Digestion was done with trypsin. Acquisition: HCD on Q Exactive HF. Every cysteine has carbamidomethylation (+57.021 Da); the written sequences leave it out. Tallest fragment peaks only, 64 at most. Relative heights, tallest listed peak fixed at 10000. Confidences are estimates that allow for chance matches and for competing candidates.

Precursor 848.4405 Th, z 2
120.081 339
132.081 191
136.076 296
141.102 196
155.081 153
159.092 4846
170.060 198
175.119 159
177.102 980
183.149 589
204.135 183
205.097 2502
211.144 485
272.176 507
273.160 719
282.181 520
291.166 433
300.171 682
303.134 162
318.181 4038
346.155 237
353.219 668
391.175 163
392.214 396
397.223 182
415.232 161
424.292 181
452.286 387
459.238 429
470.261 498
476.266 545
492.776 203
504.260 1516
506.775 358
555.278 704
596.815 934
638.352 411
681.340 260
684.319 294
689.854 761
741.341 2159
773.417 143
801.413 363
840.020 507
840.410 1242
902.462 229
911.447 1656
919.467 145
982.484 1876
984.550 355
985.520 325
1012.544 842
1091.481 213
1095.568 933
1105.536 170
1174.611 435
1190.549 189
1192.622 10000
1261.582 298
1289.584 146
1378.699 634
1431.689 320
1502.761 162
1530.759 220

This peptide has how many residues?
The peptide is 16 residues long.

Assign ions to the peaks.
mz,ion
120.081,immonium F
136.076,immonium Y
159.092,immonium W
177.102,a2
183.149,internal PL-28
204.135,y2
205.097,b2
211.144,internal PL
282.181,internal PLA
291.166,y3
300.171,b3-18
318.181,b3
353.219,internal PLAA
392.214,y4
397.223,internal LWP
452.286,internal PLAAV
476.266,a4
504.260,b4
555.278,y5
596.815,y12^2
681.340,y13-17^2
684.319,y6
689.854,y13^2
741.341,y7
840.410,y8
911.447,y9
982.484,y10
1095.568,y11
1174.611,y12-18
1192.622,y12
1378.699,y13

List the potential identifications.
GFLWPLAAVGEYTSGK - 0.99

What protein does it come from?
Photosystem I reaction center subunit III (psaF, P29256), residues 137 to 152.

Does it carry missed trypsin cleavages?
There are none.

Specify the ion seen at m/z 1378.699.
The ion y13 gives the peak at m/z 1378.699; it corresponds to the last 13 residues (WPLAAVGEYTSGK), charge 1+.

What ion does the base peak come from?
The ion observed at m/z 1192.622 is y12. It represents the last 12 residues (PLAAVGEYTSGK), charge 1+.